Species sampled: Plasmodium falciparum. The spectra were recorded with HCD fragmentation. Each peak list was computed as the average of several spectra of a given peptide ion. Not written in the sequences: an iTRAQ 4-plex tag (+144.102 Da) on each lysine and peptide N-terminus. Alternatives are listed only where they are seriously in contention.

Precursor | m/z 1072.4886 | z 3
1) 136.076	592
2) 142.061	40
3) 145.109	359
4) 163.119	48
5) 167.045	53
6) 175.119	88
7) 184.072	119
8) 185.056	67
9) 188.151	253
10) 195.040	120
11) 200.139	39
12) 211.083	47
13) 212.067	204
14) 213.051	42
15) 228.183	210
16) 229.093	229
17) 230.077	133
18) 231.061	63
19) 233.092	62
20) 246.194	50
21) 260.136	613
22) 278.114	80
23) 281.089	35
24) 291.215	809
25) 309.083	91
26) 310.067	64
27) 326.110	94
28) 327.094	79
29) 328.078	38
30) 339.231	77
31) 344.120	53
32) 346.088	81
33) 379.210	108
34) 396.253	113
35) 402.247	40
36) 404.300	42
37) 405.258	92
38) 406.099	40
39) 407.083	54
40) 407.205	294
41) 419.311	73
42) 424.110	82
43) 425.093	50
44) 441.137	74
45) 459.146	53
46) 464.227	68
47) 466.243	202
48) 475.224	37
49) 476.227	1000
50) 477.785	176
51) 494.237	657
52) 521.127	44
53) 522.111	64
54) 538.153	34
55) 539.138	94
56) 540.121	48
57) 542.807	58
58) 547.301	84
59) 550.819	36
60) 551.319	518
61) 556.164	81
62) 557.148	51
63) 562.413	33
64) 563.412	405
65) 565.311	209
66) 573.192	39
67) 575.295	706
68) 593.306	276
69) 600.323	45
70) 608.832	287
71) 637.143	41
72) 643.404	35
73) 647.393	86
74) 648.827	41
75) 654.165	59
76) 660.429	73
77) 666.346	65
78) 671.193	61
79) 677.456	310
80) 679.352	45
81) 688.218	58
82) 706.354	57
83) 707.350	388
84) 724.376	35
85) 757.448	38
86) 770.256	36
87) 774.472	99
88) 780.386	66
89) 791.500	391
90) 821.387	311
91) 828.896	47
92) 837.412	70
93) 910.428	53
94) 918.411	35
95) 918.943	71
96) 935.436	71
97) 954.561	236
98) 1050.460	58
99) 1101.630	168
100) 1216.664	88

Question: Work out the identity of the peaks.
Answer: y(1) = 291.215; y(2) = 563.412; y(3) = 677.456; y(3)²⁺ = 339.231; y(4) = 791.500; y(4)²⁺ = 396.253; y(5) = 954.561; y(5)²⁺ = 477.785; y(6) = 1101.630; y(6)²⁺ = 551.319; y(7) = 1216.664; y(7)²⁺ = 608.832; y(8)²⁺ = 666.346; y(10)²⁺ = 780.386; y(11)²⁺ = 837.412; y(12)²⁺ = 918.943; b(1) = 260.136; b(2) = 407.205; b(3) = 494.237; b(4) = 593.306; b(5) = 707.350; b(6) = 821.387; b(7) = 935.436; b(8) = 1050.460; y(3)-NH3 = 660.429; y(4)-NH3 = 774.472; y(6)-NH3²⁺ = 542.807; y(7)-NH3²⁺ = 600.323; y(11)-NH3²⁺ = 828.896; y(12)-NH3²⁺ = 910.428; b(3)-H2O = 476.227; b(4)-H2O = 575.295; b(7)-NH3 = 918.411; a(2) = 379.210; a(3) = 466.243; a(4) = 565.311; a(5) = 679.352; internal NN = 229.093; internal ND = 230.077; internal DD = 231.061; internal YN = 278.114; internal NND = 344.120; internal DDD = 346.088; internal NNDD = 459.146; imm. Y = 136.076; intact tag = 145.109

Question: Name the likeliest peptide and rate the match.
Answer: DFSVNNNDDDVYNNNDDFYNNKK
Confidence: near certain

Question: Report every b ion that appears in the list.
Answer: b1, b2, b3, b4, b5, b6, b7 and b8.